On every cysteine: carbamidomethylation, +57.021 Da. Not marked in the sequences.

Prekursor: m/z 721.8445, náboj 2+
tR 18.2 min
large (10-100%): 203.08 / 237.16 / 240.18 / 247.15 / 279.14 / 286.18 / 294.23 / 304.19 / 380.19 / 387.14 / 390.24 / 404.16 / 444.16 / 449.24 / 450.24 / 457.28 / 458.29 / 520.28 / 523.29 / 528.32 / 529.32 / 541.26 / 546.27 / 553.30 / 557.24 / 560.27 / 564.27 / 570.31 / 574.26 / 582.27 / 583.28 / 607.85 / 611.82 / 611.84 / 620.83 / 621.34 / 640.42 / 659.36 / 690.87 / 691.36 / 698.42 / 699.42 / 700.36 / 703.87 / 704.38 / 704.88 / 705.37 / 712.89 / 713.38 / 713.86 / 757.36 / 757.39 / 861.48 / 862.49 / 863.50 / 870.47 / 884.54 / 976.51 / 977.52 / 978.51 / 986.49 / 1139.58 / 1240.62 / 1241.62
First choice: TTTYDYGIAYFK
Confidence: 99%
Close rivals: none close
Modifications: none
Molecular formula: C69H95N13O21
Monoisotopic mass: 1441.6765 Da
Precursor error: -1.5 ppm
Share of listed intensity explained: 37%
Bonds covered: 8 of 11
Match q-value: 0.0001
Order not shown by the fragments: G7-I8, F11-K12
Fragment ions: 698.42 = y6 | 457.28 = y3 | 976.51 = y8 | 528.32 = y4 | 294.23 = y2 | 861.48 = y7 | 582.27 = b5 | 1139.58 = y9 | 286.18 = b3-H2O | 620.83 = y10 2+ | 712.89 = p-H2O 2+ | 304.19 = b3 | 449.24 = b4-H2O | 977.52 = y8 isotope | 564.27 = b5-H2O | 699.42 = y6 isotope | 583.28 = b5 isotope | 1240.62 = y10 | 203.08 = b2 | 1241.62 = y10 isotope | 986.49 = b9 | 570.31 = y9 2+

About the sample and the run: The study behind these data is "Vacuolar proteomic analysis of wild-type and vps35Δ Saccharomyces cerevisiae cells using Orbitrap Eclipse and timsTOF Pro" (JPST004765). Source organism: Saccharomyces cerevisiae. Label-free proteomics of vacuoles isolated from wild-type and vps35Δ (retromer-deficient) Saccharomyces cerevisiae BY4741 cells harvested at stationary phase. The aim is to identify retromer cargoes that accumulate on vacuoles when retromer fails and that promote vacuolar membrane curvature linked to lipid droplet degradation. The sample: strain: BY4741; material: isolated vacuoles; genotype: vps35 deletion; time: stationary phase. Digestion of the proteins employed trypsin. Fragment m/z values are accurate only to about 0.5.